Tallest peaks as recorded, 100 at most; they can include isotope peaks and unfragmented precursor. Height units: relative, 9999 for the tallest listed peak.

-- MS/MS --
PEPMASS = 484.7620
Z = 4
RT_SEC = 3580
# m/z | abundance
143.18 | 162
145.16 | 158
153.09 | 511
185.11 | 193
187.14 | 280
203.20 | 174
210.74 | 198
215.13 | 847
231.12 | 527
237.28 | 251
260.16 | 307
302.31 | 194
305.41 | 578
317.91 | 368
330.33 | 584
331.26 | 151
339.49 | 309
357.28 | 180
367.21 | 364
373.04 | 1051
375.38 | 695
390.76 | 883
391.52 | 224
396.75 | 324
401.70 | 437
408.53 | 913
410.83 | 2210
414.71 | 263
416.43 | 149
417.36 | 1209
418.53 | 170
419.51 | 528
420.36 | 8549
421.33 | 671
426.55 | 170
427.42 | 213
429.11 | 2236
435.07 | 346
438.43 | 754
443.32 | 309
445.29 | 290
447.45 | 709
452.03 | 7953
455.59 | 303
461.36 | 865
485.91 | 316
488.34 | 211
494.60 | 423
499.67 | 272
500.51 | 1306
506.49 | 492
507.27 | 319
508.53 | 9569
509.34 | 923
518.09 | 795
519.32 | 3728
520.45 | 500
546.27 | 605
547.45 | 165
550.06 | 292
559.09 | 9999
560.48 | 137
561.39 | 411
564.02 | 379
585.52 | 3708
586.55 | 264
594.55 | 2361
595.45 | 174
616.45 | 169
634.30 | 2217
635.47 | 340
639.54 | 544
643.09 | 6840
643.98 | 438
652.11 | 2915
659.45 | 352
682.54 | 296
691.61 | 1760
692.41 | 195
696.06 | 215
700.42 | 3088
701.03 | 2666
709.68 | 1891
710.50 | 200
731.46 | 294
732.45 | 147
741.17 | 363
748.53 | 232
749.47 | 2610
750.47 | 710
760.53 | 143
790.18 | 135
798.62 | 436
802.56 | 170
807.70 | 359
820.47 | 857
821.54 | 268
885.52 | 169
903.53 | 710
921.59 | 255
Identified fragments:
| m/z | ion |
|---|---|
| 373.04 | y9+++ |
| 408.53 | y6++ |
| 410.83 | b5++ |
| 417.36 | y3 |
| 418.53 | y3 isotope |
| 420.36 | b1 |
| 421.33 | b1 isotope |
| 452.03 | y7++ |
| 461.36 | b6++ |
| 508.53 | y8++ |
| 519.32 | b2 |
| 520.45 | b2 isotope |
| 546.27 | y4 |
| 547.45 | y4 isotope |
| 559.09 | y9++ |
| 561.39 | b8++ |
| 585.52 | y10-H2O++ |
| 594.55 | y10++ |
| 634.30 | b3 |
| 635.47 | b3 isotope |
| 639.54 | b9++ |
| 643.09 | y11-H2O++ |
| 652.11 | y11++ |
| 659.45 | y5 |
| 696.06 | b10++ |
| 700.42 | y12-H2O++ |
| 709.68 | y12++ |
| 731.46 | b4-H2O |
| 732.45 | b4-H2O isotope |
| 749.47 | b4 |
| 750.47 | b4 isotope |
| 820.47 | b5 |
| 821.54 | b5 isotope |
| 903.53 | b6-H2O |
| 921.59 | b6 |
Best match: [iTRAQ8plex]-DVDDATLSRLELER - 99%
Intensity explained: 73%
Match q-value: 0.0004
Protein match: Peripherin (Prph, P21807)
Residues: 200-213
Measured neutral mass: 1935.019 Da

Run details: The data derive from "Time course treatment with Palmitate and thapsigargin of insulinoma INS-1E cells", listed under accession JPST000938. Source species: Rattus rattus. Sample details: material: INS-1E insulinoma cells; strain: INS-1E. Protein digestion was performed with trypsin. These are CID spectra acquired on LTQ Orbitrap Velos. Fragments were measured at unit resolution, so match them within 0.5 m/z.